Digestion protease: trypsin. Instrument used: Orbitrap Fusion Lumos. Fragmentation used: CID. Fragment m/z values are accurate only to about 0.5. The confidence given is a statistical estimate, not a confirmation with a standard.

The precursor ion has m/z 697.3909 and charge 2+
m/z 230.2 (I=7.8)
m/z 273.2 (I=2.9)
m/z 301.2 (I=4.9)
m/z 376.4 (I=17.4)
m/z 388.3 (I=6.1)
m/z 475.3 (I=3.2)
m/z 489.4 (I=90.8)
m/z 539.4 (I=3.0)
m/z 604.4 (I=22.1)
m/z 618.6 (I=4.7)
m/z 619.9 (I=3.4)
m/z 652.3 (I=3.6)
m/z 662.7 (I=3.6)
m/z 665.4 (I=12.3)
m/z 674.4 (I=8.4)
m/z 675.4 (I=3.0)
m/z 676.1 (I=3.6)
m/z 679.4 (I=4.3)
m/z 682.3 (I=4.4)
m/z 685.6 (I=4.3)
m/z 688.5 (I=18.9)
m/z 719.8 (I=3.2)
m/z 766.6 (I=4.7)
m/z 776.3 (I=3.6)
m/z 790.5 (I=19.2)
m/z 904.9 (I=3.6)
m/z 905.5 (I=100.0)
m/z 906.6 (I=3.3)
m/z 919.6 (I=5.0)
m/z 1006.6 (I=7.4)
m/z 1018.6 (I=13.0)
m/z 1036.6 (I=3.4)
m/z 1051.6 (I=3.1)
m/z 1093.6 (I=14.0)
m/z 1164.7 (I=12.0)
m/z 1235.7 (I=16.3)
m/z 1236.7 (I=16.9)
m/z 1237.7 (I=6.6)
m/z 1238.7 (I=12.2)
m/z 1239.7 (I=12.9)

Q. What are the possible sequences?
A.
#1 [TMT6plex]-ASSEWDIK[TMT6plex] (99%)

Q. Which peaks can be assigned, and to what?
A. a1 at 273.2 | b1 at 301.2 | y1 at 376.4 | b2 at 388.3 | b3 at 475.3 | y2 at 489.4 | y3 or b4 at 604.4 | prec-H2O 2+ at 688.5 | y4 at 790.5 | b6 at 905.5 | b6 M+1 at 906.6 | y5 at 919.6 | y6 at 1006.6 | b7 at 1018.6 | y7 at 1093.6